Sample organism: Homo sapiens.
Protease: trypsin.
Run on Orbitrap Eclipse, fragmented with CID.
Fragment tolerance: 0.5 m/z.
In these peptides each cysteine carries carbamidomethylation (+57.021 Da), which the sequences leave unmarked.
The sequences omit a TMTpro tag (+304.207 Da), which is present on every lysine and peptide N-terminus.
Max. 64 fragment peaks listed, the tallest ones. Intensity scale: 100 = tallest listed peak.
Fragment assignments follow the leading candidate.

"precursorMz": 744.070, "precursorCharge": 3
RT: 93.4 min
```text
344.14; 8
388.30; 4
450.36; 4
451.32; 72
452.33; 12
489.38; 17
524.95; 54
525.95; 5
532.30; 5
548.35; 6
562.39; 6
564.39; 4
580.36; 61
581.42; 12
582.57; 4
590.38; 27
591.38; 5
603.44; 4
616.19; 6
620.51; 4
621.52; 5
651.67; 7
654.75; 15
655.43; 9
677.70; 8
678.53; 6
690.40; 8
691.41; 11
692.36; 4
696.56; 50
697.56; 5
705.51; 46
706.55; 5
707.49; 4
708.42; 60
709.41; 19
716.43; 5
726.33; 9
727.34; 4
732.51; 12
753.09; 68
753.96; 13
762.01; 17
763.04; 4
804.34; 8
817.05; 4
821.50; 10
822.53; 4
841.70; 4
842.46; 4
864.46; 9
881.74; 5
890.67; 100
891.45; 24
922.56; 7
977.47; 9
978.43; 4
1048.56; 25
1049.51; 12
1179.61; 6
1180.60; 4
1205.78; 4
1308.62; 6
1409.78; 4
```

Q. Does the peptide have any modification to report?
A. No modification to report.

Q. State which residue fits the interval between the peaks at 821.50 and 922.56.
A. The step is 101.06; threonine (T) has residue mass 101.05 and matches it.

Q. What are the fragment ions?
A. y1 451.32; y1+i 452.33; b6^2 or b2-H2O 489.38; b7^2 524.95; y2-H2O 562.39; y2 580.36; y2+i 581.42; b8^2 590.38; b3 620.51; b9^2 654.75; y3-H2O 690.40; y3-NH3 691.41; y3-NH3+i 692.36; b10-H2O^2 696.56; b10^2 705.51; y3 708.42; y3+i 709.41; b11-H2O^2 753.09; b11^2 762.01; b12-H2O^2 817.05; y4 821.50; y4+i 822.53; b5 864.46; b13^2 890.67; y5 922.56; b6 977.47; b6+i 978.43; b7 1048.56; b7+i 1049.51; b8 1179.61; b8+i 1180.60; b9 1308.62; b10 1409.78

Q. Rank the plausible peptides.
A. AMLDELAMETLQEK (confidence 0.99)

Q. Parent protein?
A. GRIP1-associated protein 1 (GRIPAP1, Q4V328), residues 431 to 444.

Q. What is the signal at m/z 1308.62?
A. m/z 1308.62 = b9; the first 9 residues (AMLDELAME), charge 1+.